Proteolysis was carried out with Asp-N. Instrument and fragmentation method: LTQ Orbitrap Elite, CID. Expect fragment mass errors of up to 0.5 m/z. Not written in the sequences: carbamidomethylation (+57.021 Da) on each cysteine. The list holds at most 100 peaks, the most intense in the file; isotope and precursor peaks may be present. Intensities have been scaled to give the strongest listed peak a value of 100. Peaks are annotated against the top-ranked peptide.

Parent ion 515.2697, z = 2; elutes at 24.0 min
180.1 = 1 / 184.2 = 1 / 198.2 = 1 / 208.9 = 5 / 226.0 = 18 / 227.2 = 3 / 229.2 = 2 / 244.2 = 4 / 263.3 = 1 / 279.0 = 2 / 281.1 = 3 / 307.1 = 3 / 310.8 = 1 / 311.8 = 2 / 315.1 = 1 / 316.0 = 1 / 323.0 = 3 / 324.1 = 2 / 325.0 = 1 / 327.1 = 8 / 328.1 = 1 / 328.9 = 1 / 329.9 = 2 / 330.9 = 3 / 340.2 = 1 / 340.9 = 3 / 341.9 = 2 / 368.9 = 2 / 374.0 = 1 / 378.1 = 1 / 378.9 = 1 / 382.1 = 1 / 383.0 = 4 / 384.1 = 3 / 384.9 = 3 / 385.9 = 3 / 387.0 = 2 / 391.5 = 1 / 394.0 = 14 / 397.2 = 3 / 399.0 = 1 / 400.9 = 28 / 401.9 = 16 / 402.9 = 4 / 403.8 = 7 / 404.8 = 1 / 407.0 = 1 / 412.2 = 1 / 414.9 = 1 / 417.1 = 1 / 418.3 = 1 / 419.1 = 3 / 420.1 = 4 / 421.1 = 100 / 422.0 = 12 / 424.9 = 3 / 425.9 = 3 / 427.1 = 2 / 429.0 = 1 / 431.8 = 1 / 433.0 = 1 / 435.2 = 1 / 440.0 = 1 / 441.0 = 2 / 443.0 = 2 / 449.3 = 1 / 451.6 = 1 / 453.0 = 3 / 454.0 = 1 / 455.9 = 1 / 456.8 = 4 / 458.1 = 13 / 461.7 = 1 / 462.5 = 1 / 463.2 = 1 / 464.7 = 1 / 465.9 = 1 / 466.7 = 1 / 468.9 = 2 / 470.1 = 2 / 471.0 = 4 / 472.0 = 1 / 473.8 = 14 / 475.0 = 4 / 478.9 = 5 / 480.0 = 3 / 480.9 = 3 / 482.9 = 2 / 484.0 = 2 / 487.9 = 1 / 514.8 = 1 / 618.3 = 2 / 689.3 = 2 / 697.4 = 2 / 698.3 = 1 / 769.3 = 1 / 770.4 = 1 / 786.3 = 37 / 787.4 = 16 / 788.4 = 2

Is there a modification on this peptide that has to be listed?
No, there is none to report.

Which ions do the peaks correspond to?
y6	618.3
y8 +PA	786.3
y9^2 +K	458.1
b2 +DK	244.2
b2-H2O	226.0
b3-H2O	323.0
y8^2 or b4-H2O	394.0
y8 isotope	787.4

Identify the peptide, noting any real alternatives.
DKPAANNTKA
Match confidence: 0.99
Also possible: none

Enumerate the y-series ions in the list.
y6, y8 and y9.

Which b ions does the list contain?
b2.